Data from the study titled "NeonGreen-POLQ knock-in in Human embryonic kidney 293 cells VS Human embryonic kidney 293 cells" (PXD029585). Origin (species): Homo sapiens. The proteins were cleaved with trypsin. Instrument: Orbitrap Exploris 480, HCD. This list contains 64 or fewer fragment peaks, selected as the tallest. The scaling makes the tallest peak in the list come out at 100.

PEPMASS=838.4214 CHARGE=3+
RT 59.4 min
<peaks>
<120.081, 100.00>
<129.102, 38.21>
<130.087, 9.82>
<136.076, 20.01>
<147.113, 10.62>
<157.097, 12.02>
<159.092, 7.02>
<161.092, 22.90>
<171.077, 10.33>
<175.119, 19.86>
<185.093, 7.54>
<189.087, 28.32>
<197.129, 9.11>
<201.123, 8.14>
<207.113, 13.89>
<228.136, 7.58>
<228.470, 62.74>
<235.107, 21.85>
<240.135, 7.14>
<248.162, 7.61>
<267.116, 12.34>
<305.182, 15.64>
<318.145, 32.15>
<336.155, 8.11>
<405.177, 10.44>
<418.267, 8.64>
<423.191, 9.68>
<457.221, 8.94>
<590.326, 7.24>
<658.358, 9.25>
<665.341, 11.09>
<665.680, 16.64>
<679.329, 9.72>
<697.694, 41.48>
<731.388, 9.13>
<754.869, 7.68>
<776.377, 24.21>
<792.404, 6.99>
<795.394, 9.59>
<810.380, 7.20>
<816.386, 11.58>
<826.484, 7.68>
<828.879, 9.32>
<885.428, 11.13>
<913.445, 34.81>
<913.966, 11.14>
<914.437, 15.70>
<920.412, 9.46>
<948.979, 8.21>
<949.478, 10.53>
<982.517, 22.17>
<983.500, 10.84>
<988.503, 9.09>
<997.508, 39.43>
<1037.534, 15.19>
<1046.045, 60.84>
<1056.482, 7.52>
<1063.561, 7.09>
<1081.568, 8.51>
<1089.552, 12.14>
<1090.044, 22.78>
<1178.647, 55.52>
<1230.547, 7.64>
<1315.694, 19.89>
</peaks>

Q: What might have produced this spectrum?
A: TSFSPPALEMHHPVTQSTFLGTK
Confidence: near certain, 99%

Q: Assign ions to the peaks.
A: {"F immonium": 120.081, "y1-H2O": 129.102, "y1-NH3": 130.087, "y1": 147.113, "int SP-CO": 157.097, "a2": 161.092, "b2-H2O": 171.077, "int SP": 185.093, "b2": 189.087, "int PV": 197.129, "y4-NH3++": 201.123, "int SF-CO": 207.113, "int SF": 235.107, "y2": 248.162, "y3": 305.182, "b3-H2O": 318.145, "b3": 336.155, "b4-H2O": 405.177, "y4": 418.267, "b4": 423.191, "y12++": 658.358, "y14++": 792.404, "y17++": 948.979, "y17++ M+1": 949.478, "y9": 982.517, "y18-H2O++": 988.503, "y18++": 997.508, "y19-NH3++": 1037.534, "y19++": 1046.045, "y10-H2O": 1063.561, "y10": 1081.568, "y20++": 1089.552, "y11": 1178.647, "y12": 1315.694}

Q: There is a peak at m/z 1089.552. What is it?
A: m/z 1089.552 = y20++; the last 20 residues (SPPALEMHHPVTQSTFLGTK), charge 2+.